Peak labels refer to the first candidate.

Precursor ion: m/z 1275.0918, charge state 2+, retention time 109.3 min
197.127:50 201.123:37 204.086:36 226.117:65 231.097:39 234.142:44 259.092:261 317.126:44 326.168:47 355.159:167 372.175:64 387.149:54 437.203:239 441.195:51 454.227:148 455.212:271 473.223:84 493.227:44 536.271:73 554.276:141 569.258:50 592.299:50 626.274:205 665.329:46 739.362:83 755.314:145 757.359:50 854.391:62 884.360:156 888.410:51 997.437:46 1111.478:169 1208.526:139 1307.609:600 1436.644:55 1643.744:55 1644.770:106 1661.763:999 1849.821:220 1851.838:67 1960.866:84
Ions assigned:
- y2, 234.14
- y4, 454.23
- y5, 569.26
- y6, 626.27
- y7, 755.31
- y8, 884.36
- y9, 997.44
- y10, 1111.48
- y12, 1307.61
- y13, 1436.64
- y15, 1661.76
- y17, 1849.82
- b2, 259.09
- b3, 372.18
- b4, 473.22
- b7, 757.36
- b8, 888.41
- y4-NH3, 437.20
- y15-H2O, 1643.74
- y18-NH3, 1960.87
- b4-H2O, 455.21
- b5-H2O, 554.28
- b7-H2O, 739.36
- a2, 231.10
- PV internal, 197.13
- TV internal, 201.12
- PQ internal, 226.12
- QGM internal, 317.13
- EPV internal, 326.17
- PQE internal, 355.16
Proposed sequence: EEITVQGMPQEPVNIEEGDGYSK
Confidence: firm
PTMs: none
Calculated monoisotopic mass: 2548.1639 Da
Backbone bonds with an ion: 16 of 22
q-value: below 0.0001
Observed mass: 2548.169 Da

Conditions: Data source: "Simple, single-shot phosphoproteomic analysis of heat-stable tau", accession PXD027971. The study's record names Macaca mulatta and Rattus norvegicus. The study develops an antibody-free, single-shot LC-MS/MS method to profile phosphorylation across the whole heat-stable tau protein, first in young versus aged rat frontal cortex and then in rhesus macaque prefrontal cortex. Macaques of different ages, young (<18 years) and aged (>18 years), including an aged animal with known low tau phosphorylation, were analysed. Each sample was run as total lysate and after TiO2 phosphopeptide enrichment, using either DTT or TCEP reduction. Recorded for this sample: material: dorsolateral prefrontal cortex; time: 7 years of age; age group: young; extract: heat-stable fraction, total lysate (unenriched). Protein digestion was performed with trypsin. Data acquired on Q Exactive.